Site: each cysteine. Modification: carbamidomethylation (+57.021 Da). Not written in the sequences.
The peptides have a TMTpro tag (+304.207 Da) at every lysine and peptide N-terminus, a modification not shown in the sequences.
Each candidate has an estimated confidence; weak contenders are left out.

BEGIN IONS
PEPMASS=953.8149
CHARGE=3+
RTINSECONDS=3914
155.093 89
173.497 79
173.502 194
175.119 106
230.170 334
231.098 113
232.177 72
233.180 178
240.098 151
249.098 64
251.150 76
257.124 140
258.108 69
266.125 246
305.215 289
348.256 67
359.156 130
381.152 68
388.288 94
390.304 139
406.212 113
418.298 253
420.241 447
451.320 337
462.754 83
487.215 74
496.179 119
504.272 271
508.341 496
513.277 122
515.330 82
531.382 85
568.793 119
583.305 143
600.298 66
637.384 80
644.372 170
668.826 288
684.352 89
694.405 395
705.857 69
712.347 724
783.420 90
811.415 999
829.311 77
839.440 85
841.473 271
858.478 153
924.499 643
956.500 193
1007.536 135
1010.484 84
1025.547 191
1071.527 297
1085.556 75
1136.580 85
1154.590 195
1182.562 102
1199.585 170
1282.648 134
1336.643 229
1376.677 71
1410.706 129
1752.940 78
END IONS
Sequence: DYEVITEQQIHQDDFGEGK
Confidence in the match: 0.99
Close rivals: nothing close
PTMs: only the fixed ones; Molecular formula: C113[13C]14H193N27[15N]4O43; Precursor error: +0.3 ppm; Matched intensity: 71%; Bonds covered: 18 of 18; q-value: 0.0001; Organism: Rattus norvegicus; Precursor neutral mass: 2858.423 Da
Ions assigned:
  811.415 b4
  712.347 b3
  924.499 b5
  508.341 y2
  420.241 b1
  694.405 y4
  451.320 y1
  1071.527 y7
  305.215 tag ion
  668.826 y9++
  841.473 y5
  266.125 int(HQ)
  1336.643 y9
  1154.590 b7
  956.500 y6
  1025.547 b6
  1199.585 y8
  240.098 int(EQ-H2O)
  583.305 b2
  257.124 int(QQ)
  1007.536 b6-H2O
  1282.648 b8
  359.156 int(TEQ)
  1410.706 b9
  496.179 int(HQDD)
  231.098 int(TE)
  1182.562 y8-NH3
  783.420 a4
  684.352 a3
  1136.580 b7-H2O
  637.384 y3
  251.150 int(IH)
  487.215 int(TEQQ)
  258.108 int(EQ)
  381.152 int(HQD)
  600.298 y8++
Apparently also in the isolation window: IIYQAASPDEGALVR (2+, m/z 954.03): y1 175.119, y5 515.330, b2 531.382, y6 644.372, y11 1085.556, y13 1376.677

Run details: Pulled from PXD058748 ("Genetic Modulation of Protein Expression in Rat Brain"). Sample source (organism): Rattus norvegicus. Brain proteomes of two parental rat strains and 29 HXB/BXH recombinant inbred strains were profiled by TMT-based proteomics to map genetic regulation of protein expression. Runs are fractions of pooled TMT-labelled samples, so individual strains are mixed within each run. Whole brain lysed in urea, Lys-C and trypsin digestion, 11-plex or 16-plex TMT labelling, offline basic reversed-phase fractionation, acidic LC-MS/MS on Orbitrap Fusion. Recorded for this sample: material: whole brain. Cleavage enzyme: trypsin. Precursors were fragmented using HCD; instrument: Orbitrap Fusion.